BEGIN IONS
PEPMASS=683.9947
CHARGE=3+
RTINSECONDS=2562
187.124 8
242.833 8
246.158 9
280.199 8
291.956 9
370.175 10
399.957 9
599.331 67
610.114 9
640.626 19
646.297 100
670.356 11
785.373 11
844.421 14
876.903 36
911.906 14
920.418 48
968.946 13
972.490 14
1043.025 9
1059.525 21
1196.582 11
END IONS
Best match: LPSNADQQHSQSSAPQQAR
Estimated confidence: high
Next best: none in contention
Modified residues: none | Elemental formula: C82H132N30O32 | Matched intensity: 80% | Bonds covered: 10 of 18 | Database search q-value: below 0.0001 | Protein match: OB domain-containing protein (TRIADDRAFT_63747, B3RRX8) | Protein positions: 121-139 | Observed mass: 2048.962 Da | Stretches of unproven order: N4-Q8, P15-Q17, A18-R19
Peak labels: y18+++ = 646.297 | y5 = 599.331 | y17++ = 920.418 | y16++ = 876.903 | y10 = 1059.525 | y8 = 844.421 | y17-NH3++ = 911.906 | y9 = 972.490 | y18++ = 968.946 | y6 = 670.356 | y11 = 1196.582 | internal PSNA = 370.175 | y2 = 246.158

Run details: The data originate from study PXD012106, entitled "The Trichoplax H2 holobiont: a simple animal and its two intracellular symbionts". Source species: Trichoplax sp. H2. Sample details: material: whole animals. Proteolysis was carried out with trypsin. Tandem mass spectra were obtained on Q Exactive by means of HCD fragmentation.